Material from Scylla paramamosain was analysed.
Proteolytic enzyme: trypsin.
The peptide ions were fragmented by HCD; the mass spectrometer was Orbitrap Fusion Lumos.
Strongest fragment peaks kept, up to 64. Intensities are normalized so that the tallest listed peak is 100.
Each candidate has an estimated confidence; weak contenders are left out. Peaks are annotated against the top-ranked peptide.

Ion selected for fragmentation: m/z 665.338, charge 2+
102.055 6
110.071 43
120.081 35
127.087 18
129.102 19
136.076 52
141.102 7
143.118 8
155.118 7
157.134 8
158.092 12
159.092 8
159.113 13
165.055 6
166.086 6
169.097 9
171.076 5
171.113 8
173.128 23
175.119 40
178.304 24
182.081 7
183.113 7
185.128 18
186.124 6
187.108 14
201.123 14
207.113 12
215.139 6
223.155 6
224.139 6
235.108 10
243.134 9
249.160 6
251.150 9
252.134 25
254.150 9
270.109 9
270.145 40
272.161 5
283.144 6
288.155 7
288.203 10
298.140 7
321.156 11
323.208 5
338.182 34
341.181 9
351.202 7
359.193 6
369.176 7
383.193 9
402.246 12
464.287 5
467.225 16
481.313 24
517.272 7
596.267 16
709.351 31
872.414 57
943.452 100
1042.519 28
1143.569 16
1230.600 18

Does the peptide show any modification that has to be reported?
Nope.

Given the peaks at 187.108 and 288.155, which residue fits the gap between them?
Delta = 101.047; match: threonine (T) (residue mass 101.048).

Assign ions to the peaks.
{"175.119": "y1", "338.182": "y2", "467.225": "y3", "596.267": "y4", "709.351": "y5", "872.414": "y6", "943.452": "y7", "1042.519": "y8", "1143.569": "y9", "1230.600": "y10", "187.108": "b2", "288.155": "b3", "158.092": "y1-NH3", "321.156": "y2-NH3", "169.097": "b2-H2O", "270.145": "b3-H2O", "159.113": "a2", "143.118": "internal VA-CO", "171.113": "internal VA", "173.128": "internal TV-CO", "183.113": "internal TV-H2O", "201.123": "internal TV", "207.113": "internal AY-CO", "215.139": "internal LE-CO", "235.108": "internal AY", "243.134": "internal LE", "254.150": "internal TVA-H2O", "272.161": "internal TVA", "359.193": "internal STVA", "102.055": "immonium E", "136.076": "immonium Y"}

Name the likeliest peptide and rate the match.
VSTVAYLEEYR
Assignment confidence: very strong

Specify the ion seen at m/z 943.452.
m/z 943.452 is identified as y7, representing the last 7 residues (AYLEEYR), charge 1+.

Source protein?
Phosphate/phosphite/phosphonate ABC transporter substrate-binding protein (O3P69_000063, A0AAW0UVZ1), residues 104 to 114.

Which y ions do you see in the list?
y1, y2, y3, y4, y5, y6, y7, y8, y9 and y10.